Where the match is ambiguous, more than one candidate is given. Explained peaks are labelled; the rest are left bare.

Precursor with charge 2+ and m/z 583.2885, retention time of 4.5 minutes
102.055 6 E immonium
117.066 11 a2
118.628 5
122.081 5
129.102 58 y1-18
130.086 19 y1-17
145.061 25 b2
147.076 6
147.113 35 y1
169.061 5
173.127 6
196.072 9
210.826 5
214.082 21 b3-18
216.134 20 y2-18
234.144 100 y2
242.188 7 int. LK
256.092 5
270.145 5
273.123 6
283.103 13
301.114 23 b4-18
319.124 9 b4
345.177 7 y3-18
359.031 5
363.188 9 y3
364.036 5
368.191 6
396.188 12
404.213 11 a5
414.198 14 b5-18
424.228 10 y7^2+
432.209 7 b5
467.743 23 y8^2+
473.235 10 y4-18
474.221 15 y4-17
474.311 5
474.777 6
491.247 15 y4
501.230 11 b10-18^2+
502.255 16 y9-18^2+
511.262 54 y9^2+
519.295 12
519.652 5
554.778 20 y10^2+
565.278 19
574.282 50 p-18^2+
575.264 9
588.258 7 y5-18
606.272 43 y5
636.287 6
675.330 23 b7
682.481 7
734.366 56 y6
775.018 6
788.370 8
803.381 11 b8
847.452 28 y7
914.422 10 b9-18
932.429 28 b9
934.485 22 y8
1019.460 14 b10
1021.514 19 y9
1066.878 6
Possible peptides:
1. GSSSLKDQESK: 0.99
Molecular formula: C46H80N14O21; Precursor mass error: +0.2 ppm; Observed mass: 1164.562 Da; Order taken from the database: none

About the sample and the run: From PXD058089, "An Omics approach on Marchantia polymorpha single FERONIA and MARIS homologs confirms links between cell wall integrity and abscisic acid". The specimen is from Marchantia polymorpha. Experimental condition: run type: fraction series; material: thallus with rhizoids; pooled conditions: Tak-1, Tak-2, Mpfer-1, Mpmri-1; extract: strong cation exchange fractionation; fraction: SCX fraction 6. Enzymatic digestion was performed using trypsin. How were the spectra acquired? On Q Exactive Plus, using HCD.